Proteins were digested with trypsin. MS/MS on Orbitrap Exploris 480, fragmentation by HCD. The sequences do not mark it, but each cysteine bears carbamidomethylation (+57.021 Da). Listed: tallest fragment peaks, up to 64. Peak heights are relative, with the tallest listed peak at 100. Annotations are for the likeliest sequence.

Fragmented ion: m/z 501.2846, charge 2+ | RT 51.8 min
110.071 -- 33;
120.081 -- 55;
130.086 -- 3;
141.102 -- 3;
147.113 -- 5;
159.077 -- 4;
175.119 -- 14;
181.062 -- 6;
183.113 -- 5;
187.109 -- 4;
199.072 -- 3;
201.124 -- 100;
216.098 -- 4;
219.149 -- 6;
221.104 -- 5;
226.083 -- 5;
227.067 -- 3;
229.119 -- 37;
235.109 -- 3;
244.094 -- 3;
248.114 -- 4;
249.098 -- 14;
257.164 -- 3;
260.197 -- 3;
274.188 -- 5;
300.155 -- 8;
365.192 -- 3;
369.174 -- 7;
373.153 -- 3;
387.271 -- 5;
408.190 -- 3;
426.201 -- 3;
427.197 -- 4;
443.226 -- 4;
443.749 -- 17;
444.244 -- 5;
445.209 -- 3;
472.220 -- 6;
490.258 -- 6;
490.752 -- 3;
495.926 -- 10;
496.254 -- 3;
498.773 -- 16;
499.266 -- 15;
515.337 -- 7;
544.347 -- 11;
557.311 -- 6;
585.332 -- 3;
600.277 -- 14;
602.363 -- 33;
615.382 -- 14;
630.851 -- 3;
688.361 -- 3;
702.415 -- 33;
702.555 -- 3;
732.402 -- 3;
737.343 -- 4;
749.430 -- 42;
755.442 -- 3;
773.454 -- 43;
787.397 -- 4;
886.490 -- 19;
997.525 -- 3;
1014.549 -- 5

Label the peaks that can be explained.
m/z 130.086: y1-NH3
m/z 147.113: y1
m/z 201.124: a2
m/z 216.098: internal-SAG
m/z 229.119: b2
m/z 260.197: y2
m/z 300.155: b3
m/z 369.174: b4-H2O
m/z 544.347: y5
m/z 615.382: y6
m/z 702.415: y7
m/z 755.442: y8-H2O
m/z 773.454: y8

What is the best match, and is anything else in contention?
DLASAGNLLK
Confidence in the match: very high, 99%
Runners-up: none found
Probable second peptide in the scan: QDFVQHFSQIVR [z=3] - y1 175.119, b2 244.094, y2 274.188, y3 387.271, y5 602.363, y6 749.430, y7 886.490, y8 1014.549